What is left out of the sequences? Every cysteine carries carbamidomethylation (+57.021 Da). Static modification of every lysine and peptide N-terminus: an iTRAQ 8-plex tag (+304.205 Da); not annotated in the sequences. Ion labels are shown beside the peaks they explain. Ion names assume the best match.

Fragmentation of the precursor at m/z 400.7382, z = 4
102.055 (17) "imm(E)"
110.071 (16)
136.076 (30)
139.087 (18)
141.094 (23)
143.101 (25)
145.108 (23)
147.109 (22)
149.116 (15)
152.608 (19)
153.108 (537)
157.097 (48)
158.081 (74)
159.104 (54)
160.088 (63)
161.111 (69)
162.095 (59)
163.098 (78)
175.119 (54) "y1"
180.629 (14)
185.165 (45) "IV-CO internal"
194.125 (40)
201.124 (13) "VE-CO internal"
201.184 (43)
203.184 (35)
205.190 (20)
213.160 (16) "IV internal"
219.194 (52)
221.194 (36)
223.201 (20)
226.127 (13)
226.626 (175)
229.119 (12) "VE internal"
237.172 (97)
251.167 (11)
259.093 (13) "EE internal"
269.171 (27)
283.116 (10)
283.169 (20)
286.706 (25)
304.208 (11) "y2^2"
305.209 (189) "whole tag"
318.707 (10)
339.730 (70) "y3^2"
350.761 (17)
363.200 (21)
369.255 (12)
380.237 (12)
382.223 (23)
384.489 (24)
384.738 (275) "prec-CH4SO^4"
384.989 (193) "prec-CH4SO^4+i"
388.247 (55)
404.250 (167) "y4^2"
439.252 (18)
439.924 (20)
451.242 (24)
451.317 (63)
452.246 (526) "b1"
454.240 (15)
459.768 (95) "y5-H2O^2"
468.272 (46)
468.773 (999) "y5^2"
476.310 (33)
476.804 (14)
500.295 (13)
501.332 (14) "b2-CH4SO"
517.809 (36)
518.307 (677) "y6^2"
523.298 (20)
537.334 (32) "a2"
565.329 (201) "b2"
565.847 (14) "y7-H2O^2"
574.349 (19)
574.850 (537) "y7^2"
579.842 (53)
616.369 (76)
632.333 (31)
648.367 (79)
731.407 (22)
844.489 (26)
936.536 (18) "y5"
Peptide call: M(+15.99)IVEEAKR
Confidence: 99%
Modified residues: oxidation on M1
Elemental formula: C55[13C]14H122N18[15N]2O20S
Matched intensity: 62%
Bonds covered: 7 of 7
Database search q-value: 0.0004
Species: Phaeodactylum tricornutum
Observed mass: 1598.924 Da

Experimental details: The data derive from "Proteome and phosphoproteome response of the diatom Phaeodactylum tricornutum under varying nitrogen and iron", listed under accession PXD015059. Biological source: Phaeodactylum tricornutum. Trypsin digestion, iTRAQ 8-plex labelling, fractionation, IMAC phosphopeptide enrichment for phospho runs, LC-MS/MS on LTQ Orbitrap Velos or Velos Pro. The sample: material: cells. Proteolysis: trypsin. Instrument = LTQ Orbitrap Velos.